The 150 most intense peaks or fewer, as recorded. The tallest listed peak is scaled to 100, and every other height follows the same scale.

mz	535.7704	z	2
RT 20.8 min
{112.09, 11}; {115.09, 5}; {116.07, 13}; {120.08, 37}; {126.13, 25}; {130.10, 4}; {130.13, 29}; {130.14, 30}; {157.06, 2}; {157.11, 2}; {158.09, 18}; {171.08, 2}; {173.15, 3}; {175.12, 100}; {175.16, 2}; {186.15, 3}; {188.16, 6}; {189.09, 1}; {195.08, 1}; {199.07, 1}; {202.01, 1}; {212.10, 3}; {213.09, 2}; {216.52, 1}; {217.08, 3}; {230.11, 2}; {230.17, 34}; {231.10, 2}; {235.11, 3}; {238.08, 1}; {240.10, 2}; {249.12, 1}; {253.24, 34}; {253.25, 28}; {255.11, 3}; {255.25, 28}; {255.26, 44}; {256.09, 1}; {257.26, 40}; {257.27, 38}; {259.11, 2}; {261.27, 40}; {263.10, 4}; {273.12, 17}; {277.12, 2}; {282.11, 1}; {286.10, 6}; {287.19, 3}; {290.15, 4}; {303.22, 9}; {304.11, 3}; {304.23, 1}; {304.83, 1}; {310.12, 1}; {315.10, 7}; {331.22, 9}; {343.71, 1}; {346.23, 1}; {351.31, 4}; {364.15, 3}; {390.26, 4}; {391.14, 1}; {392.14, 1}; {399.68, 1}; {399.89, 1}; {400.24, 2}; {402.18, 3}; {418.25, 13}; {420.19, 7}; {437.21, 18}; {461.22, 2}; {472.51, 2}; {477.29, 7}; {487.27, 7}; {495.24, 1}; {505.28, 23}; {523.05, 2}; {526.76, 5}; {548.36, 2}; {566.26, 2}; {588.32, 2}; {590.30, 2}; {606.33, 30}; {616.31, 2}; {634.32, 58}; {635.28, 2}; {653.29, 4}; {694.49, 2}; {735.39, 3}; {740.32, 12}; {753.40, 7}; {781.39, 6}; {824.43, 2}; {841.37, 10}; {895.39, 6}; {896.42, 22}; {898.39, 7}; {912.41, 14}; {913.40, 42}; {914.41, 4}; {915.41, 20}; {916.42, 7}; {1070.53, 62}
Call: (+229.16)-TSSEFDR
Conf.: 0.99
Competing matches: nothing close
Mods: a TMT 6/10/11-plex tag on the N-terminus; Molecular formula: C42[13C]4H72N11[15N]O17; Matched intensity: 56%; Cleavages seen: 6 of 6; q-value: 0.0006; Measured neutral mass: 1069.526 Da
Matched peaks:
imm(R-NH3): 112.09
imm(F): 120.08
tag reporter: 126.13
tag reporter: 130.13
tag reporter: 130.14
y1-H2O: 157.11
y1-NH3: 158.09
y1: 175.12
intact tag: 230.17
y2-NH3: 273.12
internal SSE-H2O: 286.10
y2: 290.15
a1: 303.22
internal SSE: 304.11
a1 iso1: 304.23
b1: 331.22
internal SEF: 364.15
a2: 390.26
internal EFD: 392.14
b2-H2O: 400.24
b2: 418.25
y3-NH3: 420.19
y3: 437.21
a3: 477.29
b3-H2O: 487.27
b3: 505.28
precursor-H2O²⁺: 526.76
y4: 566.26
a4: 606.33
b4-H2O: 616.31
b4: 634.32
y5-H2O: 635.28
y5: 653.29
y6: 740.32
b5: 781.39
b6: 896.42
precursor: 1070.53

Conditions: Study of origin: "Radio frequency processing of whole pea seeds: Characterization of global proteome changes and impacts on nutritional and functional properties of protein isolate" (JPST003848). Species of origin: Lathyrus oleraceus subsp. oleraceus. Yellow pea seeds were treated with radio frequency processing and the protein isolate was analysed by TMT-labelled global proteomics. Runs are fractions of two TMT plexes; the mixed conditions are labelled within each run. Experimental condition: material: seed protein isolate. The peptides result from digestion with trypsin. The spectra were recorded on Q Exactive.